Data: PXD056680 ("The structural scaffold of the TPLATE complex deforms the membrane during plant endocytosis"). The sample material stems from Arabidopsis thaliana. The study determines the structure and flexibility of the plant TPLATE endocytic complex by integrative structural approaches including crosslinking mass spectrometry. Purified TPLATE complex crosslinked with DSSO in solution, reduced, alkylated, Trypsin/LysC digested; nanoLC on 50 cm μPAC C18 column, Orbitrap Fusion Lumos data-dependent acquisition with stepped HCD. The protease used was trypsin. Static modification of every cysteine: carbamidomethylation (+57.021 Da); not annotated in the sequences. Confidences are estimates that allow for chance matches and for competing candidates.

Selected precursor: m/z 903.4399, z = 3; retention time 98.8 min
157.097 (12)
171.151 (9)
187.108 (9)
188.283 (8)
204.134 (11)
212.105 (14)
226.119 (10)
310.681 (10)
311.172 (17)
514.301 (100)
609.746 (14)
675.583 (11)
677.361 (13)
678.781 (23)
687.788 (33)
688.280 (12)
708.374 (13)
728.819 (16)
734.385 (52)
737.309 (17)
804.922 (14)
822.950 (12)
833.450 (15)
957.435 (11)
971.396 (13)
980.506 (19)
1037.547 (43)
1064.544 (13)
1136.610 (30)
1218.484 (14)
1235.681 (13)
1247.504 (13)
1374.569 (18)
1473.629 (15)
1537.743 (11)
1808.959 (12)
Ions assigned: b2 (157.097) | y2-NH3 (187.108) | y2 (204.134) | PN internal (212.105) | b3-H2O (226.119) | PNV internal (311.172) | y5 (514.301) | y6 (677.361) | b13-H2O 2+ (678.781) | b13 2+ (687.788) | y7 (734.385) | b14 2+ (737.309) | y8 (833.450) | b10 (957.435) | y9 (980.506) | y10 (1037.547) | y11 (1136.610) | y12 (1235.681) | b13 (1374.569) | b14 (1473.629)
Possible sequences: {"GVSATSTESHCEQVVVGFVGYPNVGK": 0.90}
Elemental formula: C117H182N32O40S
Mass error: +2.5 ppm
Matched intensity: 71%
Backbone bonds with an ion: 12 of 25
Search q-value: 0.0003
Residues whose order the peaks leave open: G1-V2, S3-H10, C11-Q13, P22-V24, G25-K26